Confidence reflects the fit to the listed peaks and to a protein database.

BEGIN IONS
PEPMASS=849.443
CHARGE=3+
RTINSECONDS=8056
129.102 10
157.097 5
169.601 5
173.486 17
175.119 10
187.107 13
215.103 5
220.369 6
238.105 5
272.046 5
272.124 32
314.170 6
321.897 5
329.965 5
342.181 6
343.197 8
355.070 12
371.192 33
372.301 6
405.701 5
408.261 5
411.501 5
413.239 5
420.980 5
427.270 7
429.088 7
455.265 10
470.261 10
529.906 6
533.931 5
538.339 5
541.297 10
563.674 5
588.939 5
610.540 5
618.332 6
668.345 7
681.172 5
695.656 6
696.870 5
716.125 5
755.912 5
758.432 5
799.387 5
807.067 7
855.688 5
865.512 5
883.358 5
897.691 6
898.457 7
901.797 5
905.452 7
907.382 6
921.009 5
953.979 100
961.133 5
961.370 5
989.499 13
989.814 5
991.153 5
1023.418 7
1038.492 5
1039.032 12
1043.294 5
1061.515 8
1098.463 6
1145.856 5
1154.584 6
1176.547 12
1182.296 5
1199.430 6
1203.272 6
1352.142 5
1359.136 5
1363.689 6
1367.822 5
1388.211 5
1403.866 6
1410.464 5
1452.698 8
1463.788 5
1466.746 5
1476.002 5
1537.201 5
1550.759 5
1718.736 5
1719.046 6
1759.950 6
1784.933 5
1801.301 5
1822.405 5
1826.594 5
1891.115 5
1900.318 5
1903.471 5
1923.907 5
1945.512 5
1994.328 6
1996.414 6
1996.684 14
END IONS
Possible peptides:
1. GVDVVVAPPFIYIDYVMQHLDR (very strong)
Calculated monoisotopic mass: 2545.3039 Da
Intensity explained: 41%
Bond coverage: 14 of 21
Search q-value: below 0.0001
Source protein: Chloroplast triosephosphate isomerase (TIM, Q5S7Y5)
Position in protein: 63-84
Measured neutral mass: 2545.307 Da
What each peak is:
129.102,a2+
157.097,b2+
175.119,y1+
272.124,b3+
314.170,internal VDV
342.181,internal PPF
343.197,a4+
371.192,b4+
413.239,internal VDVV
455.265,internal PPFI
470.261,b5+
618.332,internal PPFIY
668.345,y5+
799.387,y6+
898.457,y7+
905.452,y14++
953.979,y15++
989.499,y16++
1039.032,y17++
1061.515,y8+
1176.547,y9+
1452.698,y11+

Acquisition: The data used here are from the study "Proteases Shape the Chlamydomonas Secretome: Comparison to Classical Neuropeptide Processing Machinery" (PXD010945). Derived from Chlamydomonas reinhardtii. Recorded for this sample: material: soluble secretome of mating gametes; extract: SDS-PAGE gel slice, tryptic digest. Proteins were cut into peptides with trypsin. Recorded on Orbitrap Fusion.